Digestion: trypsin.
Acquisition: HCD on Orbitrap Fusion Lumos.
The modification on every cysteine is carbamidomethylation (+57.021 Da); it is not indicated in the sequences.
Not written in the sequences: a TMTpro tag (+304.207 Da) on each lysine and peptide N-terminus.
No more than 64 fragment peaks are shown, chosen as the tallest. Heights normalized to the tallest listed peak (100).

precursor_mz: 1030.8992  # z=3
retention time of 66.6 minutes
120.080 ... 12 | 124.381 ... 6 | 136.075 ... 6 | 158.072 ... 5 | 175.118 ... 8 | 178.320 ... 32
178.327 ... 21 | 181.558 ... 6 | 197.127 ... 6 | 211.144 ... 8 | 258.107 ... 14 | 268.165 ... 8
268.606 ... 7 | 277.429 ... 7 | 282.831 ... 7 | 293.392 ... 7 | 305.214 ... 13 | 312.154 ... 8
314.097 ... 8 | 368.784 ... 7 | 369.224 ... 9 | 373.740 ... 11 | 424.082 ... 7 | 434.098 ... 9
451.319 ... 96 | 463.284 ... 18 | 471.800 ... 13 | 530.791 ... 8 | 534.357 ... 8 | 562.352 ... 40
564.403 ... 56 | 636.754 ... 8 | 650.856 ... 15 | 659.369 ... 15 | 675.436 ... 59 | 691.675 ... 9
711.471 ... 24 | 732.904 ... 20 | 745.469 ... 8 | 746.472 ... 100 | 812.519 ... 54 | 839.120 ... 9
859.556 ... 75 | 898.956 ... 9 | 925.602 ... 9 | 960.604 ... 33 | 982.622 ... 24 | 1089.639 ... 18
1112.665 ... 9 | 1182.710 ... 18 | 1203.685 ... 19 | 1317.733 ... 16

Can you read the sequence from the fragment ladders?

Precursor m/z 1030.8992, charge 3+, neutral mass 3089.676 Da.

y series, C-terminal end first, starting from the mass of water plus a proton (19.018):
y1 451.319: +432.301 = K(+304.21)
y2 564.403: +113.084 = L/I
y3 711.471: +147.068 = F
y4 812.519: +101.048 = T
y5 925.602: +113.083 = L/I
y6 982.622: +57.020 = G
y8 1182.710: +200.088 = a gap (could be A + E, in either order)
Remainder from the last y ion to MH+: 1907.97 = a stretch that the mass alone does not identify

b series, N-terminal end first, starting from the mass of a proton (1.007):
b2 463.284: +462.277 = a gap (could be A + S, or G + T, after taking off the terminal +304.21, in either order)
b3 562.352: +99.068 = V
b4 675.436: +113.084 = L/I
b5 746.472: +71.036 = A
b6 859.556: +113.084 = L/I
b7 960.604: +101.048 = T
b8 1089.639: +129.035 = E
b9 1203.685: +114.046 = N
b10 1317.733: +114.048 = N

b 1317.733 plus y 1182.710 differs from the neutral mass plus two protons by 591.25 = a stretch that the mass alone does not identify

Sequence with mass gaps: {462.277}VLALTENN{591.25}{200.088}GLTFLK. L stands for leucine or isoleucine, which have the same mass.

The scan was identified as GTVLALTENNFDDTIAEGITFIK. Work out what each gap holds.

462.277: [+304.2071]-GT, 462.276 by calculation
591.25: FDDTI, 591.254 by calculation
200.088: AE, 200.080 by calculation
Total: 3089.678 Da calculated, 3089.676 Da from the precursor.

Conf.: 99%
Fragment matches: 120.080 (imm(F)), 258.107 (int(AEG)), 305.214 (tag ion), 451.319 (y1), 463.284 (b2), 534.357 (a3), 562.352 (b3), 564.403 (y2), 675.436 (b4), 711.471 (y3), 746.472 (b5), 812.519 (y4), 859.556 (b6), 925.602 (y5), 960.604 (b7), 982.622 (y6), 1089.639 (b8), 1182.710 (y8), 1203.685 (b9), 1317.733 (b10)